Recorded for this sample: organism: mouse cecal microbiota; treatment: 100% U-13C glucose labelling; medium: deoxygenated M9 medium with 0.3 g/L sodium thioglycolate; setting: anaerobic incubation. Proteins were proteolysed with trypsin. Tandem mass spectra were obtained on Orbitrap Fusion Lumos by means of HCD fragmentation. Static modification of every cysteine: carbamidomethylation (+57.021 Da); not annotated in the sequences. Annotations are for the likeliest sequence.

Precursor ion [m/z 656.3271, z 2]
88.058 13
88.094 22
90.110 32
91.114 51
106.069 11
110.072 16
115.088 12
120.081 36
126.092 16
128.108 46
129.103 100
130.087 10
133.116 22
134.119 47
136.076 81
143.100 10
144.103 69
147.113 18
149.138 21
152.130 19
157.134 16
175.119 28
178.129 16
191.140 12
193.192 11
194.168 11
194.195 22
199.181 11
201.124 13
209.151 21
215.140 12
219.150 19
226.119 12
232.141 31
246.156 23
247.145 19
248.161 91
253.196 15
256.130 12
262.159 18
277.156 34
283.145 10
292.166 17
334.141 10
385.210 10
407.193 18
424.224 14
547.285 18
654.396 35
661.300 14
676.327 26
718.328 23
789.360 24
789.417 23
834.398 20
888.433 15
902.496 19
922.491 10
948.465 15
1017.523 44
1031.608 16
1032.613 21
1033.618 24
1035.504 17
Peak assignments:
175.119 → y1
246.156 → y2
661.300 → y5
718.328 → y6
789.360 → y7
888.433 → y8
1035.504 → y9
277.156 → b2
424.224 → b3
110.072 → imm H
120.081 → imm F
136.076 → imm Y
Ranked matches:
1. YLFVAGYHDAR (0.99)
Elemental formula: C62H86N16O16 | Calculated mass: 1310.6408 Da | Mass error: -0.9 ppm | Explained intensity: 21% | Observed mass: 1310.640 Da | Order not fixed by the main ion series: Y1-L2, Y7-D9